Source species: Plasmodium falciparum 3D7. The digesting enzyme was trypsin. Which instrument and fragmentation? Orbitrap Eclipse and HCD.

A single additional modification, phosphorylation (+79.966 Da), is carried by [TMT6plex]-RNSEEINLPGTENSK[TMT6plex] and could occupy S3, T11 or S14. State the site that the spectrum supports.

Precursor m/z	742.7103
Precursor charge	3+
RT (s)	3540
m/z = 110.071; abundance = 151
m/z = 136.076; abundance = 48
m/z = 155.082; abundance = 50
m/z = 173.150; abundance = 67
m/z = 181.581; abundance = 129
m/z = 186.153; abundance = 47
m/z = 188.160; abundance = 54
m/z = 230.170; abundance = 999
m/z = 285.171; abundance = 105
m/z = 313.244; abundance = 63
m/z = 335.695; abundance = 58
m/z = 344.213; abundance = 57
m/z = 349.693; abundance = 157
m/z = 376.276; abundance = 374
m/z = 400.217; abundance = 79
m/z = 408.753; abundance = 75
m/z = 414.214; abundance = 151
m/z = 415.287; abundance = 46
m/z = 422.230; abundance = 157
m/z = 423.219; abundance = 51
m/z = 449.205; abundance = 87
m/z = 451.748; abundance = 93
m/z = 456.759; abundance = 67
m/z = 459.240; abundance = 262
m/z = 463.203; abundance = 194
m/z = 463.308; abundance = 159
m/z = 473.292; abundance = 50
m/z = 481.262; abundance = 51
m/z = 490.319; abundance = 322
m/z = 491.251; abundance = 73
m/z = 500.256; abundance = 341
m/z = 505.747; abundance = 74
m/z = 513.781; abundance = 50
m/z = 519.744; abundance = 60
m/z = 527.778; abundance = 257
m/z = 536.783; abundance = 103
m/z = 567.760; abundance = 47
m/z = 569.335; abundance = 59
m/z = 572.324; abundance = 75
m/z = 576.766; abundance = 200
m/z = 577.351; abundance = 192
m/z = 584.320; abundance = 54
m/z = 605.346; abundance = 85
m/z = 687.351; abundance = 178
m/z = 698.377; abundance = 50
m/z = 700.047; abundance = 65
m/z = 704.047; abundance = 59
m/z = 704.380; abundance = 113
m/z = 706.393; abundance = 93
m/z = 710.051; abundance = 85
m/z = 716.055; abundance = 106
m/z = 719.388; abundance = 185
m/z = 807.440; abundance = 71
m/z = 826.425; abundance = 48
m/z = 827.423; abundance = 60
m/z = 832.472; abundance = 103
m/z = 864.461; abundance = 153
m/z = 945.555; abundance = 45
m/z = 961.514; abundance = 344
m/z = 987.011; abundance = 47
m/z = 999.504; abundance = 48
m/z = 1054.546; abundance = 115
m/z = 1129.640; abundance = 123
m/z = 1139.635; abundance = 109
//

There is a fit between b5²⁺ at 463.203, b7²⁺ at 576.766 and y7 at 961.514 and S3, and none between b5²⁺ at 463.203, b7²⁺ at 576.766 and y7 at 961.514 and T11. Checked against b5²⁺ at 463.203, b7²⁺ at 576.766 and y7 at 961.514: S3 fits, no fit for S14. It sits on S3: [TMT6plex]-RNS[Phospho]EEINLPGTENSK[TMT6plex].

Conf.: secure
Annotation: 230.170 = tag ion, 285.171 = b3-H3PO4²⁺, 349.693 = b4-H3PO4²⁺, 376.276 = y1, 414.214 = b5-H3PO4²⁺, 463.203 = b5²⁺, 463.308 = y2, 481.262 = y7²⁺, 519.744 = b6²⁺, 527.778 = b7-H3PO4²⁺, 567.760 = b7-H2O²⁺, 569.335 = b3-H3PO4, 576.766 = b7²⁺, 577.351 = y3, 584.320 = b8-H3PO4²⁺, 698.377 = b4-H3PO4, 706.393 = y4, 710.051 = prec-H3PO4³⁺, 807.440 = y5, 827.423 = b5-H3PO4, 864.461 = y6, 961.514 = y7, 1054.546 = b7-H3PO4